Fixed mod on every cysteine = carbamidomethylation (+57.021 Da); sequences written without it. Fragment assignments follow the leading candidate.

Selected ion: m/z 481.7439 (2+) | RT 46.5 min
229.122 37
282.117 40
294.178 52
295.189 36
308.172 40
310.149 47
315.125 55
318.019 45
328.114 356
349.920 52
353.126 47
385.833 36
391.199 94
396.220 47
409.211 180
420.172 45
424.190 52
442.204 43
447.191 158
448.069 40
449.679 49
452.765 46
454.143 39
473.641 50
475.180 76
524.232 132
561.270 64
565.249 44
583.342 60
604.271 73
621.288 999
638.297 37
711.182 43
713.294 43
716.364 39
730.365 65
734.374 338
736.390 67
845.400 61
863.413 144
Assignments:
229.122,b2
294.178,y2
328.114,PDD internal
391.199,y3-H2O
409.211,y3
475.180,PDDF internal
524.232,y4
604.271,y5-NH3
621.288,y5
716.364,y6-H2O
734.374,y6
845.400,y7-H2O
863.413,y7
Putative peptide: VEIPDDFK - near certain, 99%
PTMs: none | Formula: C44H67N9O15 | Calculated monoisotopic mass: 961.4757 Da | Precursor mass error: -2.5 ppm | Matched intensity: 65% | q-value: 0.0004 | Order taken from the database: F7-K8

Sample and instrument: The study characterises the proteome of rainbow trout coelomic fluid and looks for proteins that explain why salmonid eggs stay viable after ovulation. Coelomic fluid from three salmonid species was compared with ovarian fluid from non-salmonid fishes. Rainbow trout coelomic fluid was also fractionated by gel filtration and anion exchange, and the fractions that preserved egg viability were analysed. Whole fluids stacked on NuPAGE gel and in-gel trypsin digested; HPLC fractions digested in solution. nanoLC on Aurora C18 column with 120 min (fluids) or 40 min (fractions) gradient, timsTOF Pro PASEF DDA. Proteins were subjected to digestion with trypsin. Instrument = timsTOF Pro.